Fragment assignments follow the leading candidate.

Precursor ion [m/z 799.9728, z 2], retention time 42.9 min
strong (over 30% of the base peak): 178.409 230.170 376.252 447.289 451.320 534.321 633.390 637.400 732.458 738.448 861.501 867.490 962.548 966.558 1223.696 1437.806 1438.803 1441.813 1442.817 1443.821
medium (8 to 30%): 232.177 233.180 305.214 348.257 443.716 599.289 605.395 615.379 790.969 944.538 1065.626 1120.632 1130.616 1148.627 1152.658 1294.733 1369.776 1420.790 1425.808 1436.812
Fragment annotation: 451.320: y1 +K[TMTpro], 637.400: y2 +W, 738.448: y3 +T, 867.490: y4 +E, 966.558: y5 +V, 1065.626: y6 +V, 1152.658: y7 +S, 1223.696: y8 +A, 376.252: b1 +[TMTpro]-A, 447.289: b2 +A, 534.321: b3 +S, 633.390: b4 +V, 732.458: b5 +V, 861.501: b6 +E, 962.548: b7 +T, 1148.627: b8 +W, 615.379: b4-H2O, 944.538: b7-H2O, 1130.616: b8-H2O, 348.257: a1, 605.395: a4, 1120.632: a8, 790.969: parent-H2O^2+, 305.214: cleaved tag
Best hit: [TMTpro]-AASVVETWK[TMTpro]
Conf.: 0.99
Formula: C61[13C]14H121N13[15N]4O20
Calculated monoisotopic mass: 1597.9325 Da
Error: -0.9 ppm
Matched intensity: 61%
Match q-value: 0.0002
Species: Homo sapiens
Peptide ends: one end was not made by the enzyme

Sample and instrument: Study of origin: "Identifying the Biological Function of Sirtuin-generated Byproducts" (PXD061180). The sample was obtained from Homo sapiens. Sample details: strain: HCT116; material: cell lysate; extract: soluble fraction after 48-58 °C heat gradient; multiplexed treatments: water control, O-acetyl-ADP-ribose, ADP-ribose, nicotinamide, NAD, AMP (1 mM each). The sample was digested using trypsin. Acquisition: HCD on Orbitrap Fusion Lumos.